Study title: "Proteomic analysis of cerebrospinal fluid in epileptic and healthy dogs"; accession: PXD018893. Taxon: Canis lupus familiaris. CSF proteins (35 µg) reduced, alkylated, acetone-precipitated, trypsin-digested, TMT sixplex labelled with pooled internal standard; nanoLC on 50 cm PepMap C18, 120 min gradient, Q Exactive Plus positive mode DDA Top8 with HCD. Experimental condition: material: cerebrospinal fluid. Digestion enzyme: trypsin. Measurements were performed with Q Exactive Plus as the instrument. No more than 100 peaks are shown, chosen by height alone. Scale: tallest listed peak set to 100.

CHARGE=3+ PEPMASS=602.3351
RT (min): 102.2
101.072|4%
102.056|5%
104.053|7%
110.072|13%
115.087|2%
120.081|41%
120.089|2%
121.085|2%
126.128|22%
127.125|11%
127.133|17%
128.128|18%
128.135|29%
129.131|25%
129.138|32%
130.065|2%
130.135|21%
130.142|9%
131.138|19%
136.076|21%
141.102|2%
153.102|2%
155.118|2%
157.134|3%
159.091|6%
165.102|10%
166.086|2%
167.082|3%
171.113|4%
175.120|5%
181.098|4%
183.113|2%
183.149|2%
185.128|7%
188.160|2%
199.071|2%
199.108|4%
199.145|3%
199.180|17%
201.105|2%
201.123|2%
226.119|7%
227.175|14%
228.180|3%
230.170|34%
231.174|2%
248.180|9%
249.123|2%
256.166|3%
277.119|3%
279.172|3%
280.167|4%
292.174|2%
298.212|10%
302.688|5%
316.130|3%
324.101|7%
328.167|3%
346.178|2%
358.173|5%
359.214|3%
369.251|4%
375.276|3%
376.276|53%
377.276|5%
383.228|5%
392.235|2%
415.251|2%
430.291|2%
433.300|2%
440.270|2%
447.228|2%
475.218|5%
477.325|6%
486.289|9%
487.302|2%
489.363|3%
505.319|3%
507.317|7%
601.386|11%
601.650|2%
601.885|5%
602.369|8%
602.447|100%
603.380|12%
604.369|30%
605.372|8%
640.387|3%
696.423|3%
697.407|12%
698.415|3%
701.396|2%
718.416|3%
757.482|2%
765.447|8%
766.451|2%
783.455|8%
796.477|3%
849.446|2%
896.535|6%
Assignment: ILALAPTFEMNPMK(tmt)
Assignment confidence: almost certain
Other contenders: none
PTMs: a TMT 6/10/11-plex tag on K14
Precursor mass error: +0.3 ppm
Order not shown by the fragments: L4-E9
Interpreted peaks:
ion	m/z
imm(E)	102.056
imm(M)	104.053
imm(F)	120.081
imm(F) isotope	121.085
reporter	126.128
reporter	127.125
reporter	127.133
reporter	128.128
reporter	128.135
reporter	129.131
reporter	129.138
reporter	130.135
reporter	130.142
reporter	131.138
a2	199.180
b2	227.175
b2 isotope	228.180
intact tag	230.170
intact tag isotope	231.174
internal ALA	256.166
b3	298.212
y3 2+	302.688
internal PTF-H2O	328.167
internal PTF	346.178
internal LALA	369.251
y1	376.276
y1 isotope	377.276
internal LAPT	383.228
internal PTFE	475.218
y2	507.317
y3	604.369
y3 isotope	605.372
y4	718.416
y5	849.446